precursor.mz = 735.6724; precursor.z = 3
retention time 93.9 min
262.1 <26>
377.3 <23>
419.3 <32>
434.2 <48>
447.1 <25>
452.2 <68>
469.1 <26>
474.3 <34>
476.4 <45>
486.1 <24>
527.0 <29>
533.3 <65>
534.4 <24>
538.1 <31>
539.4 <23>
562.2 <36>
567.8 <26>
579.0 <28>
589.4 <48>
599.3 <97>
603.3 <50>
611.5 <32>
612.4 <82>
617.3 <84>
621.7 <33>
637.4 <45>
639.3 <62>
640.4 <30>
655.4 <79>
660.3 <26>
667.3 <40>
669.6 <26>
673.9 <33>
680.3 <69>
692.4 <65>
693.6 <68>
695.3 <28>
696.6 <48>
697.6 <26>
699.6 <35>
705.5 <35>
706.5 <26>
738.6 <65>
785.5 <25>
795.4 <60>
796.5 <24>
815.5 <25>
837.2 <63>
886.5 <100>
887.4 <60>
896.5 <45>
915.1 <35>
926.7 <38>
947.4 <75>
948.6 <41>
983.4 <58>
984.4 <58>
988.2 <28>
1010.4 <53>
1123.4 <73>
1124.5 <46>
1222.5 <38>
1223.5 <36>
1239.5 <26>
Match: GIM(ox)GYVEEDLVSTDFVGDSR (99%)
PTMs: oxidation on M3
Intensity explained: 38%
Cleavages seen: 12 of 19
Precursor neutral mass: 2203.995 Da
Stretches of unproven order: G1-Y5, E7-D9, S19-R20
Peak identities: b16²⁺ = 886.5, b12²⁺ = 655.4, b10 = 1123.4, y6 = 680.3, y5 = 533.3, b15²⁺ = 837.2, y7 = 795.4, y9 = 983.4, b9 = 1010.4, y4 = 434.2, b10 isotope = 1124.5, y8 = 896.5, b6 = 637.4, b11 = 1222.5, b11 isotope = 1223.5, b10²⁺ = 562.2, b17²⁺ = 915.1, b5 = 538.1, y2 = 262.1, y5 isotope = 534.4, y7 isotope = 796.5, y3 = 377.3

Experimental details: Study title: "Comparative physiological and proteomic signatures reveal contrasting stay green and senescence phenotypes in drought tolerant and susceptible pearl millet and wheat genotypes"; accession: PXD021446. The study covers Triticum aestivum and [Pennisetum] glaucum subsp. monodii. Sample conditions: extract: total protein, SDS-PAGE pre-fractionated, in-gel tryptic digest. Enzyme: trypsin. Acquisition details: instrument LTQ Orbitrap Elite, fragmentation CID. Fragments were measured at unit resolution, so match them within 0.5 m/z.